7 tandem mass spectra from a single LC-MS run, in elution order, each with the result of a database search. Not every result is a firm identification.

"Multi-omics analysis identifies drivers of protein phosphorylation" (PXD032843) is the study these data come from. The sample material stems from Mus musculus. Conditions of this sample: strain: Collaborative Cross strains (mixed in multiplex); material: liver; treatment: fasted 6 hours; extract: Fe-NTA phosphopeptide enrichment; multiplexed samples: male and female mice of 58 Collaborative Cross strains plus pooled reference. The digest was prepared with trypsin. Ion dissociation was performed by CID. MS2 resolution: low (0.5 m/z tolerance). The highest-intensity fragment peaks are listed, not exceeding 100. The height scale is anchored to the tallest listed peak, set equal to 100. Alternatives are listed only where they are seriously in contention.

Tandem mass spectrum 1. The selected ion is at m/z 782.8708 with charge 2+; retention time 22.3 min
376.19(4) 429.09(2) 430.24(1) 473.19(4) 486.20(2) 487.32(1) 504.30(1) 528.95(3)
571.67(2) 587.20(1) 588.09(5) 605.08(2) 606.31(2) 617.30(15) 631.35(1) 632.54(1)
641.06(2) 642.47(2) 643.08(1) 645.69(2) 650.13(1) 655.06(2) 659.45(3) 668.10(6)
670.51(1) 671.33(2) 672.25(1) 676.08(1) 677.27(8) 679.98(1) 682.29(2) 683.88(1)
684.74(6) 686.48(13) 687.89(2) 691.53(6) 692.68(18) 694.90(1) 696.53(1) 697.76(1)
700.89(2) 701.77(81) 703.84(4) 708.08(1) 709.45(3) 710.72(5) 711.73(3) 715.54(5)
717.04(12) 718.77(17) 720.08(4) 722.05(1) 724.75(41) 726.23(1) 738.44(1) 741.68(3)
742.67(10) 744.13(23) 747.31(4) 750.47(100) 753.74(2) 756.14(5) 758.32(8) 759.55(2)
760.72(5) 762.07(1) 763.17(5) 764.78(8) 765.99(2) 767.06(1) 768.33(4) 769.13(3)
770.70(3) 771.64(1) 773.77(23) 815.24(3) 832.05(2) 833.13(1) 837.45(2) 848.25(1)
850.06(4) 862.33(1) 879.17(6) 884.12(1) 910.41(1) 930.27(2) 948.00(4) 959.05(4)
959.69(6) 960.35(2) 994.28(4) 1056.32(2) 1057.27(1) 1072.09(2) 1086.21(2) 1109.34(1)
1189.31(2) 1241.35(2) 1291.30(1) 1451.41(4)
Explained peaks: 376.19 [y1 +K(tmt)] | 617.30 [y3 +LQ] | 994.28 [y6 +DM(ox)D] | 473.19 [b3-H3PO4] | 588.09 [b4-H3PO4] | 668.10 [b4-H2O] | 815.24 [b5-H2O] | 850.06 [b6-H3PO4] | 930.27 [b6-H2O] | 773.77 [p-H2O++]
Best hit: (tmt)-SS(ph)SDM(ox)DLQK(tmt)
Conf.: 0.40
Runners-up: (tmt)-S(ph)SSDM(ox)DLQK(tmt) [0.30]; (tmt)-SSS(ph)DM(ox)DLQK(tmt) [0.20]
Too few site-determining ions to place the modification firmly.

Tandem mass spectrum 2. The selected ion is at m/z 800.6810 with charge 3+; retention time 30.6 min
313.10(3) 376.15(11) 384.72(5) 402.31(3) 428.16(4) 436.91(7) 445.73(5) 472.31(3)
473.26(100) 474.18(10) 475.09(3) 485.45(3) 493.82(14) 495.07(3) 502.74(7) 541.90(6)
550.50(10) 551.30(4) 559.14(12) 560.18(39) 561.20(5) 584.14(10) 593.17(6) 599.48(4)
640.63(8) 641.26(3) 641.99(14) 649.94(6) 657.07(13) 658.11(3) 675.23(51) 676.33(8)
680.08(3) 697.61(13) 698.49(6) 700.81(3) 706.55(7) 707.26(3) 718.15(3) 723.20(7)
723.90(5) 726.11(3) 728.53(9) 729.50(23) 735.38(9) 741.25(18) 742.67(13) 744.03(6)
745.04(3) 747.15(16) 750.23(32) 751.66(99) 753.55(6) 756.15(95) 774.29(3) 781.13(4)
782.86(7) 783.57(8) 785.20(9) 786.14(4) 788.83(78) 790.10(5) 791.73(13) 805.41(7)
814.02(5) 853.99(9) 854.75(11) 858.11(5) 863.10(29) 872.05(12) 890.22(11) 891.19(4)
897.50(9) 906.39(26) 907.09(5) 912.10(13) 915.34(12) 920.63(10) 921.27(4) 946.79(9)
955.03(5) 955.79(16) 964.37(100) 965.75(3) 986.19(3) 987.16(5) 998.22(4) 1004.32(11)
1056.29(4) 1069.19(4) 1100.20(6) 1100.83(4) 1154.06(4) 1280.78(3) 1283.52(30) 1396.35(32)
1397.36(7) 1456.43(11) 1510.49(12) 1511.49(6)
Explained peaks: 376.15 [y1 +K(tmt)] | 473.26 [y2 +P] | 560.18 [y3 +S] | 675.23 [y4 +D] | 890.22 [y6 +SQ] | 1004.32 [y7 +N] | 559.14 [y8++ +L] | 858.11 [b6] | 1283.52 [b9 +S(ph)EE] | 1396.35 [b10 +L] | 1510.49 [b11 +N] | 756.15 [b11++] | 863.10 [b13++ +SQ] | 920.63 [b14++ +D] | 964.37 [b15++ +S] | 785.20 [y5-H2O] | 1056.29 [b8-H3PO4] | 593.17 [b9-H3PO4++] | 750.23 [b12-H3PO4++] | 872.05 [b14-H3PO4++] | 915.34 [b15-H3PO4++] | 641.99 [b4 or b9++] | 474.18 [y2 isotope] | 561.20 [y3 isotope] | 676.33 [y4 isotope] | 786.14 [y5-H2O isotope] | 891.19 [y6 isotope] | 1397.36 [b10 isotope] | 1511.49 [b11 isotope]
Best hit: (tmt)-SASS(ph)DTS(ph)EELNSQDSPK(tmt)
Conf.: 0.30
Runners-up: (tmt)-SASSDT(ph)S(ph)EELNSQDSPK(tmt) [0.20]; (tmt)-SAS(ph)S(ph)DTSEELNSQDSPK(tmt) [0.15]; (tmt)-SASS(ph)DT(ph)SEELNSQDSPK(tmt) [0.10]
Too few site-determining ions to place the modification firmly.

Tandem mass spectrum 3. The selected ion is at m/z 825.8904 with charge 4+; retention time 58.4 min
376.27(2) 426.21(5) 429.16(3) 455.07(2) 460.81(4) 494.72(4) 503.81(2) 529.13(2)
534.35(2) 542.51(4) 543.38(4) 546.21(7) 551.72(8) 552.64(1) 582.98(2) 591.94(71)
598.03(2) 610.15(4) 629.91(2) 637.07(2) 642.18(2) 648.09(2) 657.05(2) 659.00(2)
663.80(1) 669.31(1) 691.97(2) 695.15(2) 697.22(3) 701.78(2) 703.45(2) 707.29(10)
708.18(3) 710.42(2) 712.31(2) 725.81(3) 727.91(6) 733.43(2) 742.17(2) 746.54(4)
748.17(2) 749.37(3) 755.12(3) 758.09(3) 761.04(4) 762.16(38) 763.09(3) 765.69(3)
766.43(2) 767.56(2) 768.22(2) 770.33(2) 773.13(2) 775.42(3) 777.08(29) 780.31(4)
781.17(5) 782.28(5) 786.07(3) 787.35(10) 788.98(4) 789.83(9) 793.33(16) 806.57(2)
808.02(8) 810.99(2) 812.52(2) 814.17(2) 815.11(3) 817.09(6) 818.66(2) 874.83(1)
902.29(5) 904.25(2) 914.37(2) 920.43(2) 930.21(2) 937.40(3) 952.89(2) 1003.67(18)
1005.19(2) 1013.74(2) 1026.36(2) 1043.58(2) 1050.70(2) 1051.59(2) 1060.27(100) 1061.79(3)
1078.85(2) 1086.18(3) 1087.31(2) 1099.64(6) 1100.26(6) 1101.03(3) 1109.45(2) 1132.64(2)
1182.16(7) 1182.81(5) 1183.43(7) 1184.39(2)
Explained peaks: 426.21 [y4] | 591.94 [y11++] | 749.37 [y14++ +SDI] | 789.83 [b12++] | 1003.67 [b16++] | 1060.27 [b17++ +I] | 777.08 [y7-NH3] | 793.33 [y8-H3PO4]
Best hit: (tmt)-IHPQSQPQEDTSPESDIPPPPNSS(ph)PPGR
Conf.: 0.85
Runners-up: (tmt)-IHPQSQPQEDTSPESDIPPPPNS(ph)SPPGR [0.15]
Too few site-determining ions to place the modification firmly.

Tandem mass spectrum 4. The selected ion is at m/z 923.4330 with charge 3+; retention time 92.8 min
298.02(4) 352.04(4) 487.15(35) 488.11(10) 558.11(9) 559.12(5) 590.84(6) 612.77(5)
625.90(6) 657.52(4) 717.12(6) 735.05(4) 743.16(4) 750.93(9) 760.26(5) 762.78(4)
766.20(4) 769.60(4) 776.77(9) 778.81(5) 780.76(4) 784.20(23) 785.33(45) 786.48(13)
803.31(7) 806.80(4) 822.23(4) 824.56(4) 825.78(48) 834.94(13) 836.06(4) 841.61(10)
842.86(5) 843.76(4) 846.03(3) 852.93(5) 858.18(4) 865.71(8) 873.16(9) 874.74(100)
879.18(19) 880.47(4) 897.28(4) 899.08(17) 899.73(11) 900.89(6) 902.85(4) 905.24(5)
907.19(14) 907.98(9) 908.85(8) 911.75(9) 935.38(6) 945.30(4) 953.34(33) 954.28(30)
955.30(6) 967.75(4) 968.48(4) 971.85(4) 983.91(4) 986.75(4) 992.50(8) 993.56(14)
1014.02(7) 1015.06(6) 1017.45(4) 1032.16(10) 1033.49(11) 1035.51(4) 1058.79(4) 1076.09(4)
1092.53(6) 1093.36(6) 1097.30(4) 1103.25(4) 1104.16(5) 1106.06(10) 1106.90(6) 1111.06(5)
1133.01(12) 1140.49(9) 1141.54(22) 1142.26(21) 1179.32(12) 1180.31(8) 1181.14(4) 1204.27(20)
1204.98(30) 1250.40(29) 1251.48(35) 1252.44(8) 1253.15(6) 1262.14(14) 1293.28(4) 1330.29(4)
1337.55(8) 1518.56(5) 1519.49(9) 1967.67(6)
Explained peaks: 487.15 [y6] | 558.11 [y7 +A] | 784.20 [y9 +PE] | 1518.56 [y15] | 785.33 [b5] | 953.34 [b7 +PA] | 1179.32 [b9 +PE] | 1250.40 [b10 +A] | 1106.06 [b18++] | 1141.54 [b19++ +A] | 766.20 [y9-H2O] | 1093.36 [y12-H3PO4] | 935.38 [b7-H2O] | 1092.53 [b19-H3PO4++] | 488.11 [y6 isotope] | 786.48 [b5 isotope] | 1180.31 [b9 isotope]
Best hit: (tmt)-LSPEEPAPEAPETPET(ph)PEAPGGSAV
Conf.: 0.45
Runners-up: (tmt)-LSPEEPAPEAPET(ph)PETPEAPGGSAV [0.45]
Too few site-determining ions to place the modification firmly.

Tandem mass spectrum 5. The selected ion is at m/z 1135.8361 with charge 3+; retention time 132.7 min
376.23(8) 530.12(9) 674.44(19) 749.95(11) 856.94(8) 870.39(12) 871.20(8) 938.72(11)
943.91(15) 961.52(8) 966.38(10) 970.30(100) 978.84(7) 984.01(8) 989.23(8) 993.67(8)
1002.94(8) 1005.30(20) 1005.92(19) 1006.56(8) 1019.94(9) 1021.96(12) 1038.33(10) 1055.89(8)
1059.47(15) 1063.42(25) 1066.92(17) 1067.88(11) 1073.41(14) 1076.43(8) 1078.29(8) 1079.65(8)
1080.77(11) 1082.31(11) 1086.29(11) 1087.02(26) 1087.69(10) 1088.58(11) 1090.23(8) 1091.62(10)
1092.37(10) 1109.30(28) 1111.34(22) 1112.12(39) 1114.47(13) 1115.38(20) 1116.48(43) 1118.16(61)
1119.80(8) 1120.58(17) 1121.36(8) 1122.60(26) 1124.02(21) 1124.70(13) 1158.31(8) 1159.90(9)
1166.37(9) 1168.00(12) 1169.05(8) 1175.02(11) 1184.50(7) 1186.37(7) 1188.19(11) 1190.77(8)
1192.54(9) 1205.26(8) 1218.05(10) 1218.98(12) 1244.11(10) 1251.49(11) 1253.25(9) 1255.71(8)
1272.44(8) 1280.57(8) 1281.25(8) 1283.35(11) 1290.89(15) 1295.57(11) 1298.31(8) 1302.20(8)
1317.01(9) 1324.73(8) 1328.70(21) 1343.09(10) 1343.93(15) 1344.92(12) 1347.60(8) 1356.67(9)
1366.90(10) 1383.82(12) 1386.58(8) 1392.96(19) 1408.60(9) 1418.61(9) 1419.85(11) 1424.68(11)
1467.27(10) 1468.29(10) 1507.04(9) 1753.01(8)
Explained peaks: 376.23 [y1 +K(tmt)] | 674.44 [y5] | 870.39 [y7 +PV] | 749.95 [y13++] | 856.94 [y15++ +DV] | 970.30 [y17++ +PE] | 1005.92 [y18++ +A] | 1218.05 [y21++ +FYD] | 1347.60 [y23++ +EE] | 1118.16 [b9] | 1281.25 [b10 +Y] | 1079.65 [b18++] | 1158.31 [b20++ +GT] | 1317.01 [b23++ +GYP] | 1366.90 [b24++ +V] | 1298.31 [b11-H3PO4] | 871.20 [y7 isotope]
Best hit: (ac)-ASES(ph)DTEEFYDAPEDVHLGTGYPVGSPGK(tmt)
Conf.: 0.35
Runners-up: (ac)-AS(ph)ESDTEEFYDAPEDVHLGTGYPVGSPGK(tmt) [0.30]; (ac)-ASESDT(ph)EEFYDAPEDVHLGTGYPVGSPGK(tmt) [0.15]; (ac)-ASESDTEEFY(ph)DAPEDVHLGTGYPVGSPGK(tmt) [0.15]
Too few site-determining ions to place the modification firmly.

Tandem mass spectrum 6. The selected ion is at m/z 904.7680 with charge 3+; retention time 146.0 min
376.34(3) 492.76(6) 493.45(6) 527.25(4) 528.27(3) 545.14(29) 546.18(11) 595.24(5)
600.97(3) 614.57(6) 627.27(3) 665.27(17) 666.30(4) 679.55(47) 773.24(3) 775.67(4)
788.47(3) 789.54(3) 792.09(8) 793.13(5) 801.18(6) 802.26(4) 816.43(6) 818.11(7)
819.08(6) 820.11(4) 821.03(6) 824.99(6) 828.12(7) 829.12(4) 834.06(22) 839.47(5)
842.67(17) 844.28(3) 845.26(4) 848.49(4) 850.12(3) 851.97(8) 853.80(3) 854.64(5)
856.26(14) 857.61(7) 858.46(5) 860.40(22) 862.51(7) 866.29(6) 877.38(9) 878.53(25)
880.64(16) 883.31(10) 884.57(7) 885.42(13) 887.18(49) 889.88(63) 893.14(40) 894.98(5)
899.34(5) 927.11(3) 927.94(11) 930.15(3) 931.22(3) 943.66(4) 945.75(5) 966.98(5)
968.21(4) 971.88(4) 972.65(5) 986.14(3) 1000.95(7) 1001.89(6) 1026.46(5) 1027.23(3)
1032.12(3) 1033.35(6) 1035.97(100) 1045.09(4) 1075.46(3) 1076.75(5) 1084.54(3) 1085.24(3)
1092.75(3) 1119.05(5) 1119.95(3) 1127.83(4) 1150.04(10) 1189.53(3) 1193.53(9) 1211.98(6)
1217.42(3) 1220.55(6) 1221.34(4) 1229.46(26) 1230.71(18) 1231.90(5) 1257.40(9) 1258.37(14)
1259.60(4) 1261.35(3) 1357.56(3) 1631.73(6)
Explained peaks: 545.14 [y4] | 1258.37 [y10] | 1631.73 [y13 +FEP] | 665.27 [b4] | 1357.56 [b9] | 679.55 [b9++] | 842.67 [b12++ +PQT] | 927.94 [b14++ +LG] | 1000.95 [b15++ +F] | 1257.40 [y11-H3PO4] | 1150.04 [y19-H3PO4++] | 889.88 [b13-H2O++] | 1035.97 [b16-H3PO4++] | 1220.55 [b19-H3PO4++] | 856.26 [y14-NH3++ or y14-H2O++] | 546.18 [y4 isotope] | 666.30 [b4 isotope]
Best hit: (tmt)-SFSNYRPFEPQTLGFS(ph)PSWR
Conf.: 0.98
Runners-up: none in contention

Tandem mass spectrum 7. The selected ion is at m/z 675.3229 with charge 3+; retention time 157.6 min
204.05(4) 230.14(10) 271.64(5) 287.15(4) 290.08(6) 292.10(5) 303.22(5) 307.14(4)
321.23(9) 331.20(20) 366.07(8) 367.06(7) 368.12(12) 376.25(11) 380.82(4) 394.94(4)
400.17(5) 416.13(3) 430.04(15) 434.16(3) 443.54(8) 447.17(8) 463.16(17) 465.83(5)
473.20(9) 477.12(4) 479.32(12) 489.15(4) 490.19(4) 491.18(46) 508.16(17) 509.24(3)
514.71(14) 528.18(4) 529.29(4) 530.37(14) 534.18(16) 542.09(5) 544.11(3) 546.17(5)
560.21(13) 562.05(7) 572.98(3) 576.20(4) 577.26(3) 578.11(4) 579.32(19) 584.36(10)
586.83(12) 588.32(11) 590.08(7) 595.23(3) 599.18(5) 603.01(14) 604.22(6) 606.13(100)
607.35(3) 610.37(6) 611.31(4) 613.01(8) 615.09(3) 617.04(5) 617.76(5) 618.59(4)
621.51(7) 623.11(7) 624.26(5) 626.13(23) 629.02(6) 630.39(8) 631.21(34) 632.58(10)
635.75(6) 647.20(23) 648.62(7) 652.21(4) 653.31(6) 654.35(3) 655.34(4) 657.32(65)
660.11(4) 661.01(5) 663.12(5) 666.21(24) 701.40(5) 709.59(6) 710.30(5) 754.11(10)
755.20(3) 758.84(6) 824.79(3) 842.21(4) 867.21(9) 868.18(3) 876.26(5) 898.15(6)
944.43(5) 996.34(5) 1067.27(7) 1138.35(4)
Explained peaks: 290.08 [y2 +DR] | 508.16 [y4 +AF] | 754.11 [y6 +MD] | 867.21 [y7 +I] | 996.34 [y8 +E] | 534.18 [y9++ +A] | 473.20 [b2 +(tmt)-RS] | 479.32 [b6++] | 514.71 [b7++ +A] | 579.32 [b8++ +E] | 491.18 [y4-NH3] | 606.13 [y5-NH3] | 271.64 [b3-H3PO4++] | 465.83 [b7-H3PO4++] | 530.37 [b8-H3PO4++] | 586.83 [b9-H3PO4++] | 509.24 [y4 isotope] | 755.20 [y6 isotope]
Best hit: (tmt)-RSS(ph)VFAAEIMDAFDR
Conf.: 0.65
Runners-up: (tmt)-RS(ph)SVFAAEIMDAFDR [0.30]
Too few site-determining ions to place the modification firmly.